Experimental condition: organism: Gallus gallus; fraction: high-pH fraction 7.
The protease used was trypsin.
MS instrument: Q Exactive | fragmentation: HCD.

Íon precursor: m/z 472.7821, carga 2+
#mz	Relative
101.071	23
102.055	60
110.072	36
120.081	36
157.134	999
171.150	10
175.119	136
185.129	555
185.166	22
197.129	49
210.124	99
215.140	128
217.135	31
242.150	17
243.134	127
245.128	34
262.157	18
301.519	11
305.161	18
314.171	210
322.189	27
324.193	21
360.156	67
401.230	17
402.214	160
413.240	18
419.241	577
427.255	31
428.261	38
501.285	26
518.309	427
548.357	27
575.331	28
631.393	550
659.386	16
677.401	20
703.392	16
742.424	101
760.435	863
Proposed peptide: ALEIVPFR [99%]
Modified residues: none; Chemical formula: C45H73N11O11; Monoisotopic mass: 943.5491 Da; Mass error: +0.6 ppm; Matched intensity: 92%; Bonds covered: 6 of 7; Taxon: Gallus gallus; Measured neutral mass: 943.550 Da; Order not fixed by the main ion series: A1-L2
Peak labels: immonium E (102.055) | immonium F (120.081) | a2 (157.134) | y1 (175.119) | b2 (185.129) | internal VP (197.129) | internal LE-CO (215.140) | internal PF-CO (217.135) | internal LE (243.134) | internal PF (245.128) | y2-NH3 (305.161) | b3 (314.171) | y2 (322.189) | y3-H2O (401.230) | y3-NH3 (402.214) | y3 (419.241) | b4 (427.255) | y7-H2O²⁺ (428.261) | y4-NH3 (501.285) | y4 (518.309) | y5 (631.393) | y6-H2O (742.424) | y6 (760.435)